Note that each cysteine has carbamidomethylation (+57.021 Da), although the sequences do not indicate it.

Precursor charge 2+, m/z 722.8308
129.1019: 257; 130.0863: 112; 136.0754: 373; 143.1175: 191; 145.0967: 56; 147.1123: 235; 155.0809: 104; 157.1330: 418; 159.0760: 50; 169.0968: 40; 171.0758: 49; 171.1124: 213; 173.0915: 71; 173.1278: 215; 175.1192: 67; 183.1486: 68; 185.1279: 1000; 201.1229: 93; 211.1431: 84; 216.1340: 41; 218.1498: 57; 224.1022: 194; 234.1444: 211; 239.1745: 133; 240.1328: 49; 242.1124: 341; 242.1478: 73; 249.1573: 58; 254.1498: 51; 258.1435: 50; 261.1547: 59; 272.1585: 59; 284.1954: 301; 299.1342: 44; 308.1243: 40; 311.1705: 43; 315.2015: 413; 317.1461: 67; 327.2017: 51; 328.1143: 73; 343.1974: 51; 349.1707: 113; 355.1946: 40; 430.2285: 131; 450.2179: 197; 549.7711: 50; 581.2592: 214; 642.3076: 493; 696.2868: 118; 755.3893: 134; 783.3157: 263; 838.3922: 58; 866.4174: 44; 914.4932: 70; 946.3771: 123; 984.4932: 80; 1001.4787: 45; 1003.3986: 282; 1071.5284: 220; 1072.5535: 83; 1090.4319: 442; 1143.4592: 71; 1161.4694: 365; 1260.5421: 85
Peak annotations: y1-H2O = 129.1019, y1-NH3 = 130.0863, imm. Y = 136.0754, int AV-CO = 143.1175, y1 = 147.1123, a2 = 157.1330, int AS = 159.0760, int AV = 171.1124, b2 = 185.1279, y2-H2O = 216.1340, y2 = 234.1444, int VAS-H2O = 240.1328, int AVA = 242.1478, int VAS = 258.1435, b3 = 284.1954, int SGY = 308.1243, y3 = 349.1707, y4 = 450.2179, y5 = 581.2592, y6 = 696.2868, y7 = 783.3157, y8 = 946.3771, y9 = 1003.3986, y10 = 1090.4319, y11-H2O = 1143.4592, y11 = 1161.4694, y12 = 1260.5421
Peptide call: LAVASGYSDMTDSK
Certainty: 99%
Modifications: none | Calculated mass: 1443.6552 Da | Species: Mus musculus | Observed mass: 1443.647 Da

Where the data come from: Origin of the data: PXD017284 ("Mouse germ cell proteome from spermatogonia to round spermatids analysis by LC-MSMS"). Origin (species): Mus musculus. Sample conditions: material: male germ cells; fraction: fraction 1. Protease: trypsin. These are HCD spectra acquired on Q Exactive HF.